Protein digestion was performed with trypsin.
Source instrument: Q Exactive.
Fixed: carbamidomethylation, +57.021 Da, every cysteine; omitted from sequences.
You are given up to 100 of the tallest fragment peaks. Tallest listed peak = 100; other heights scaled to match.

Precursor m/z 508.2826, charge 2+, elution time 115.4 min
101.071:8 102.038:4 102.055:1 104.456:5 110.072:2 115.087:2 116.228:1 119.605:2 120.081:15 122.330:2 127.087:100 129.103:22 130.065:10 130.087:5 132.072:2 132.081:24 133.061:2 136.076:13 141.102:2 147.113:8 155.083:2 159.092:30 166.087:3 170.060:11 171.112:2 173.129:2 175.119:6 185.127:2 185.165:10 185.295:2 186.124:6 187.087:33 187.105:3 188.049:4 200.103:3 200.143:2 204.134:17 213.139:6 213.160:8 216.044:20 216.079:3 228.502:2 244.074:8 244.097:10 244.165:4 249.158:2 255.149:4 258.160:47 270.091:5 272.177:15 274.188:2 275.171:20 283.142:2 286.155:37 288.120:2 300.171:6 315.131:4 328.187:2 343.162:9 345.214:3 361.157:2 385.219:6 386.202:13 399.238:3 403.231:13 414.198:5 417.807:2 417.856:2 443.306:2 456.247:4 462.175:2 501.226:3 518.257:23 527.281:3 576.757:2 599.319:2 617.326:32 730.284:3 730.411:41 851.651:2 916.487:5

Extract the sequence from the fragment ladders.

The 2+ precursor ion, m/z 508.2826, has neutral mass 1014.551 Da.

Start at 19.018 (water plus a proton) and follow the y series from the C-terminus:
y1 147.113: +128.095 = K
y2 204.134: +57.021 = G
y3 275.171: +71.037 = A
y4 403.231: +128.060 = Q
y5 518.257: +115.026 = D
y6 617.326: +99.069 = V
y7 730.411: +113.085 = L/I
y8 916.487: +186.076 = W
Intact peptide (MH+) less the final y ion: 99.07 = V

Take a proton (1.007) as the start and read the b series from the N-terminus:
b2 286.155: +285.148 = a gap consistent with E + R, or V + W
b3 399.238: +113.083 = L/I

The matching peptide is VWIVDQAGK; 1014.550 Da is its calculated mass. The mass differences alone cannot distinguish L from I.

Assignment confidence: firm, 99%
Explained peaks:
ion	m/z
y1 +K	147.113
y2 +G	204.134
y3 +A	275.171
y4 +Q	403.231
y5 +D	518.257
y6 +V	617.326
y7 +I	730.411
y8 +W	916.487
b2 +VW	286.155
b3 +I	399.238
y1-H2O	129.103
y1-NH3	130.087
y2-H2O	186.124
y4-H2O	385.219
y4-NH3	386.202
y5-NH3	501.226
y6-H2O	599.319
a2	258.160
DQA internal	315.131
IVD internal	328.187
VDQ internal	343.162
VDQA internal	414.198
IVDQ internal	456.247
imm Q	101.071
imm W	159.092